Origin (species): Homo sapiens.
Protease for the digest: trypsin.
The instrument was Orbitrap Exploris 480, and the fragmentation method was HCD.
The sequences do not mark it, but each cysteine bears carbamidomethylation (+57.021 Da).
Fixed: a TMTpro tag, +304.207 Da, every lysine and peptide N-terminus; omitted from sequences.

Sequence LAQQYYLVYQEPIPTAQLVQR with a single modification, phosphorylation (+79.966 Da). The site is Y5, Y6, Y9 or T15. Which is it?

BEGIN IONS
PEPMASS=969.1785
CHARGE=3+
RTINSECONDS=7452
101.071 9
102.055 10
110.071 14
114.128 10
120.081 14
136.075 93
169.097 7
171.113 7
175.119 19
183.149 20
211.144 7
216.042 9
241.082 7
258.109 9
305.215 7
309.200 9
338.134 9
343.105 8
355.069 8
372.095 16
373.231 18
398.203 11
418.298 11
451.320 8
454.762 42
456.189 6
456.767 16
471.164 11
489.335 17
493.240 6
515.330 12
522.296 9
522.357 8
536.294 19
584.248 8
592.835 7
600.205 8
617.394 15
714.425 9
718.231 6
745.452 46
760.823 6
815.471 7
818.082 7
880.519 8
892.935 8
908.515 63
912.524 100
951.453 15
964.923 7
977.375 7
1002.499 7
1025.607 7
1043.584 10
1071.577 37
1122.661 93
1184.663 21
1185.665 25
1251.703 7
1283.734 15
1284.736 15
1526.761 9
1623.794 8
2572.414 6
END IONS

A fit to b6 at 1071.577, b7 at 1184.663 and b8 at 1283.734 is obtained with Y9 and not with Y6. A fit to b5 at 908.515, b6 at 1071.577 and b7 at 1184.663 is obtained with Y9 and not with Y5. For y8^2 at 456.767, y8 at 912.524 and y10 at 1122.661, Y9 gives a match and placement on T15 gives none. The location is Y9: LAQQYYLVY(ph)QEPIPTAQLVQR.

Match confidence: confident, 99%
Ion assignments:
- 101.071: Imm-Q
- 102.055: Imm-E
- 136.075: Imm-Y
- 175.119: y1
- 183.149: int PI-CO
- 211.144: int PI
- 216.042: Imm-Y(ph)
- 258.109: int QE
- 305.215: cleaved tag
- 343.105: int VY(ph)
- 372.095: int Y(ph)Q
- 398.203: int PTAQ
- 418.298: b1
- 456.189: int LVY(ph)
- 456.767: y8^2
- 471.164: int VY(ph)Q
- 489.335: b2
- 515.330: y4
- 584.248: int LVY(ph)Q
- 600.205: int VY(ph)QE
- 617.394: b3
- 714.425: y6
- 745.452: b4
- 815.471: y7
- 880.519: a5
- 908.515: b5
- 912.524: y8
- 1025.607: y9
- 1043.584: a6
- 1071.577: b6
- 1122.661: y10
- 1184.663: b7
- 1185.665: b7 M+1
- 1251.703: y11
- 1283.734: b8
- 1284.736: b8 M+1
- 1526.761: b9